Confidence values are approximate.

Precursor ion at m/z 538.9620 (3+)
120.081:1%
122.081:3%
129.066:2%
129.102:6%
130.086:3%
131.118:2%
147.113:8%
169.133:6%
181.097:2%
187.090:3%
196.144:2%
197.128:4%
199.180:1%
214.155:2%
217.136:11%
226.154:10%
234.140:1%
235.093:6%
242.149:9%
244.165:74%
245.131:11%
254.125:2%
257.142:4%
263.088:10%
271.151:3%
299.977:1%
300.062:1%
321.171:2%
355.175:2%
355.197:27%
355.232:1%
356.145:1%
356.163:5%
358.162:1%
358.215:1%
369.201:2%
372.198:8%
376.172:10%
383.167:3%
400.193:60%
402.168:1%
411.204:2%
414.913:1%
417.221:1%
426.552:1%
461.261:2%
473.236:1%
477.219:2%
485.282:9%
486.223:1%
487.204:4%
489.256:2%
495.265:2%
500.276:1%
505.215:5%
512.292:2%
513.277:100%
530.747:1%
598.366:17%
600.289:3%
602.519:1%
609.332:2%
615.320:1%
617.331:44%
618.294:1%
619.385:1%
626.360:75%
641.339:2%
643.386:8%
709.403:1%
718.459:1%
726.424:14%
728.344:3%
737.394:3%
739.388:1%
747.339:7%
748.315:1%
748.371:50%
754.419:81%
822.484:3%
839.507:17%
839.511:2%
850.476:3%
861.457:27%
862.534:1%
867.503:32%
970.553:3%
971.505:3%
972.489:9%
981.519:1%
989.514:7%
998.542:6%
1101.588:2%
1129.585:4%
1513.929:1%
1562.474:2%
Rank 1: RNEILQLMMLEPK
Confidence: almost certain
Modified residues: none | Calculated monoisotopic mass: 1613.8633 Da | Error: +0.5 ppm | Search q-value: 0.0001 | Precursor neutral mass: 1613.864 Da | Order not fixed by the main ion series: R1-N2, L10-E11
Marked peaks:
m/z 513.277: b4
m/z 754.419: b6
m/z 626.360: b5
m/z 244.165: y2
m/z 400.193: b3
m/z 748.371: y6
m/z 617.331: y5
m/z 867.503: b7
m/z 861.457: y7
m/z 355.197: y3-H2O
m/z 598.366: a5
m/z 839.507: a7
m/z 726.424: a6
m/z 217.136: int LM-CO
m/z 245.131: int LM
m/z 226.154: y2-H2O
m/z 376.172: int LMM
m/z 263.088: int MM
m/z 242.149: int LQ
m/z 972.489: y8-NH3
m/z 485.282: a4
m/z 372.198: a3
m/z 147.113: y1
m/z 989.514: y8
m/z 998.542: b8
m/z 235.093: int MM-CO
m/z 129.102: y1-H2O
m/z 505.215: int MMLE
m/z 1129.585: b9
m/z 257.142: b4^2+
m/z 971.505: y8-H2O
m/z 271.151: b2
m/z 850.476: b7-NH3
m/z 970.553: a8
m/z 130.086: y1-NH3
m/z 737.394: b6-NH3
m/z 383.167: b3-NH3
m/z 495.265: y8^2+
m/z 254.125: b2-NH3
m/z 1101.588: a9
m/z 214.155: int LQ-CO
m/z 489.256: int LMML
m/z 369.201: b6-NH3^2+
m/z 609.332: b5-NH3
m/z 355.232: int ILQ
m/z 981.519: b8-NH3

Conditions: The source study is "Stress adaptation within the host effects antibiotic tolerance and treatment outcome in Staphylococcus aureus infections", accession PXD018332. Origin (species): Staphylococcus aureus. Sample details: extract: insoluble protein fraction, trypsin digest. The protease here was trypsin. Instrument = Q Exactive.